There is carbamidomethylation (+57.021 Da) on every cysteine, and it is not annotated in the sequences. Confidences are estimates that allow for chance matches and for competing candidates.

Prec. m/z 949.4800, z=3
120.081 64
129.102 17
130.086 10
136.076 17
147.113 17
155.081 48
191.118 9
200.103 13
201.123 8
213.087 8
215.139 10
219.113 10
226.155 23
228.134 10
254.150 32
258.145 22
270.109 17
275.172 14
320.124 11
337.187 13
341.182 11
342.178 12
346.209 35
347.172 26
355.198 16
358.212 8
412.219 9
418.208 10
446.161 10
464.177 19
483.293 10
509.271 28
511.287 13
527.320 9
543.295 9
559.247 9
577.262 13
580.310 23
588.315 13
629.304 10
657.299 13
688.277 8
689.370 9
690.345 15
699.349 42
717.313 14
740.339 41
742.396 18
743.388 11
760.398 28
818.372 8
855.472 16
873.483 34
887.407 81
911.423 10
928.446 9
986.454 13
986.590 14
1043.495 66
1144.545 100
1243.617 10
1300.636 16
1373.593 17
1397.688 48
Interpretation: FAQAGLTALLGSGFDPGVTGVFCAYAQK (prob. 99%)
Modified residues: only the fixed ones | Theoretical neutral mass: 2845.4109 Da | Matched intensity: 76% | Backbone bonds with an ion: 18 of 27 | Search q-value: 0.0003
Fragment annotation:
ion	m/z
y10+	1144.545
y7+	887.407
y9+	1043.495
imm(F)	120.081
y13+	1397.688
int. PG	155.081
y13++	699.349
y6+	740.339
y3+	346.209
b9+	873.483
int. PGV	254.150
b8+	760.398
y4+	509.271
b3+	347.172
y5+	580.310
y2-NH3+	258.145
imm(Y)	136.076
y1+	147.113
y1-H2O+	129.102
int. DPG	270.109
y12+	1300.636
int. PGVT	355.198
b9-H2O+	855.472
y13-H2O++	690.345
y2+	275.172
int. PGVTGV	511.287
int. AQ	200.103
b6+	588.315
int. GFD	320.124
b2+	219.113
y11+	1243.617
b4+	418.208
y1-NH3+	130.086
int. LT	215.139
a2+	191.118
int. PGVTG	412.219
int. VT	201.123
int. DP	213.087

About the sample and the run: The digestion used trypsin. Precursors were fragmented using HCD; instrument: Orbitrap Exploris 480.